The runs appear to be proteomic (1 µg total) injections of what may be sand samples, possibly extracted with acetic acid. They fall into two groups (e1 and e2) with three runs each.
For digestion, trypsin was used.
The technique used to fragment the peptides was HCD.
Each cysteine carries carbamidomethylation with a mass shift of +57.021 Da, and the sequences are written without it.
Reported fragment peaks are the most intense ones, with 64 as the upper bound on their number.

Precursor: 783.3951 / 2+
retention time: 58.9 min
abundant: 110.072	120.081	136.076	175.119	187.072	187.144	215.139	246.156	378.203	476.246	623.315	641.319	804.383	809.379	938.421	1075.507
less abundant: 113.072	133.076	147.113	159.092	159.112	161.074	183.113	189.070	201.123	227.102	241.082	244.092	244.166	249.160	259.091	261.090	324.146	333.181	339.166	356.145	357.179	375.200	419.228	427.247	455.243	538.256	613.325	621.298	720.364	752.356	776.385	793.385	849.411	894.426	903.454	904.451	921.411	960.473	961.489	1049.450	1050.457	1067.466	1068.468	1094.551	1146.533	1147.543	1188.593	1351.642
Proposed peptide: TLYLPEEVSFPDR
Confidence: 99%
Mods: none
Theoretical neutral mass: 1564.7773 Da
Intensity explained: 36%
Residues whose order the peaks leave open: T1-L2, P5-E6, S9-D12
Explained peaks:
175.12	y1+
621.30	y5+
720.36	y6+
849.41	y7+
1075.51	y9+
538.26	y9++
1188.59	y10+
1351.64	y11+
215.14	b2+
378.20	b3+
187.14	a2+
356.15	internal PEE
120.08	imm. F
136.08	imm. Y
Looks chimeric with: AFVHWYVGEGMEEGEFTEAR (3+), giving y2+ 246.16, y3+ 375.20, b4+ 455.24, y4+ 476.25, y5+ 623.32, b5+ 641.32, y6+ 752.36, b6+ 804.38, y7+ 809.38, b7+ 903.45, y8+ 938.42, b8+ 960.47, y9+ 1067.47, b10+ 1146.53